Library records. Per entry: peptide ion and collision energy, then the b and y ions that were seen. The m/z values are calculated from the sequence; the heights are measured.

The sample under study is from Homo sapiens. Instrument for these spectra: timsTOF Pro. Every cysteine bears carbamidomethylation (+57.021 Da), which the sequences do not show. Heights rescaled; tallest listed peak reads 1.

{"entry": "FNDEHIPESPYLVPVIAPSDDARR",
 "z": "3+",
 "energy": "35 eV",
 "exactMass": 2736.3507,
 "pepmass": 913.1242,
 "peaks": [[517.284, 1.00, "y4"], [598.823, 0.50, "y11^2"], [643.247, 0.55, "b5"], [756.331, 0.64, "b6"], [869.428, 0.58, "b15^2"], [991.521, 0.23, "y18^2"], [1069.458, 0.10, "b9"], [1442.659, 0.26, "b12"], [1541.727, 0.12, "b13"]]}

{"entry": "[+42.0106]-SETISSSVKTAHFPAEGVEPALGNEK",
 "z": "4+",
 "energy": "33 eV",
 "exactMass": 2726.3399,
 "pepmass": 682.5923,
 "peaks": [[481.245, 1.00, "b9^2"], [507.267, 0.72, "y10^2"], [560.256, 0.70, "b5"], [571.788, 0.97, "y11^2"], [734.320, 0.36, "b7"], [886.429, 0.82, "b17^2"], [1000.484, 0.67, "b19^2"], [1013.526, 0.72, "y10"], [1084.529, 0.16, "b21^2"], [1084.553, 0.13, "y21^2"], [1142.569, 0.90, "y11"]]}

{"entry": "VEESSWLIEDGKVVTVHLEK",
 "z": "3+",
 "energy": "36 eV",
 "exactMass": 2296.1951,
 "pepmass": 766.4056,
 "peaks": [[276.155, 0.79, "y2"], [313.187, 0.48, "y5^2"], [358.161, 0.81, "b3"], [389.239, 0.41, "y3"], [445.193, 0.46, "b4"], [462.779, 0.31, "y8^2"], [526.298, 1.00, "y4"], [555.338, 0.64, "y10^2"], [612.851, 0.40, "y11^2"], [625.367, 0.46, "y5"], [677.372, 0.46, "y12^2"], [718.304, 0.15, "b6"], [726.414, 0.59, "y6"], [733.914, 0.47, "y13^2"], [790.456, 0.33, "y14^2"], [825.483, 0.15, "y7"], [883.496, 0.46, "y15^2"], [924.551, 0.09, "y8"], [927.012, 0.49, "y16^2"], [970.528, 0.60, "y17^2"], [1035.049, 0.44, "y18^2"], [1052.646, 0.37, "y9"], [1099.571, 0.47, "y19^2"], [1109.668, 0.18, "y10"], [1188.542, 0.07, "b10"], [1224.695, 0.24, "y11"], [1353.737, 0.17, "y12"], [1373.658, 0.37, "b12"], [1466.821, 0.15, "y13"], [1472.727, 0.07, "b13"]]}

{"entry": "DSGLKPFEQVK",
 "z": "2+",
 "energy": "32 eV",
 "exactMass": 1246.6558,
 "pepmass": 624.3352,
 "peaks": [[260.088, 0.38, "b3"], [373.172, 0.19, "b4"], [374.240, 0.07, "y3"], [503.282, 0.21, "y4"], [598.320, 0.38, "b6"], [650.351, 0.47, "y5"], [745.388, 0.41, "b7"], [747.404, 1.00, "y6"], [874.430, 0.35, "b8"], [875.499, 0.37, "y7"], [988.583, 0.45, "y8"], [1002.489, 0.16, "b9"], [1045.604, 0.07, "y9"], [1101.557, 0.17, "b10"]]}

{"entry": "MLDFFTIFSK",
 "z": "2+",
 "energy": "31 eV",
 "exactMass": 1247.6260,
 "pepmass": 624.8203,
 "peaks": [[245.132, 0.29, "b2"], [360.159, 0.31, "b3"], [381.213, 0.35, "y3"], [494.297, 0.27, "y4"], [595.345, 0.35, "y5"], [742.413, 0.52, "y6"], [889.482, 0.54, "y7"], [1004.509, 1.00, "y8"], [1117.593, 0.34, "y9"]]}

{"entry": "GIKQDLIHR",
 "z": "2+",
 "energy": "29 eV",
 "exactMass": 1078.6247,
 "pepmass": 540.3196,
 "peaks": [[312.178, 0.59, "y2"], [425.262, 0.54, "y3"], [427.266, 0.90, "b4"], [538.346, 1.00, "y4"], [542.293, 0.73, "b5"], [653.373, 0.87, "y5"], [655.377, 0.58, "b6"], [781.432, 0.96, "y6"], [905.520, 0.40, "b8"], [909.526, 0.86, "y7"]]}